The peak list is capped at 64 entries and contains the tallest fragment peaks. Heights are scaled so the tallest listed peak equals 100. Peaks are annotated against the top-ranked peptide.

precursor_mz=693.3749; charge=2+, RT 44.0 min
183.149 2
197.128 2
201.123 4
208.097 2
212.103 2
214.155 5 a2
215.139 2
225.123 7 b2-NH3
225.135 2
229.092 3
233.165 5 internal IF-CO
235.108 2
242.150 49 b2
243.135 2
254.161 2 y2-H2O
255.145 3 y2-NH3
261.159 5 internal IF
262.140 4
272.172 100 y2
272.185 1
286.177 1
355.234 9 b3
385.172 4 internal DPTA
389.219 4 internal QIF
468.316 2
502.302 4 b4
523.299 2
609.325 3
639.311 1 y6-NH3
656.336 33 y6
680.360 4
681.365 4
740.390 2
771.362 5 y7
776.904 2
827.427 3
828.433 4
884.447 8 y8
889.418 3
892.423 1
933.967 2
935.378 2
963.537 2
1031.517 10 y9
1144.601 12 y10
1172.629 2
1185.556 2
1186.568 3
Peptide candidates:
* IQIFLDPTADPR [very strong, 99%]
Modifications: none
Molecular formula: C63H100N16O19
Theoretical neutral mass: 1384.7351 Da
Precursor mass error: +0.1 ppm
Explained intensity: 79%
Source protein: Peptidoglycan glycosyltransferase RodA (rodA, Q8KFN2)
Protein positions: 253-264
Residues whose order the peaks leave open: I1-Q2, P7-D10, P11-R12

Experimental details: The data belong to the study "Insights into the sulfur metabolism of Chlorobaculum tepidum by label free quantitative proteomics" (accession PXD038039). The analysed material came from Chlorobaculum tepidum TLS. The sample: material: extracellular sulfur globules; time: 40 hours post incubation. The sample was digested using trypsin. Fragmented by HCD.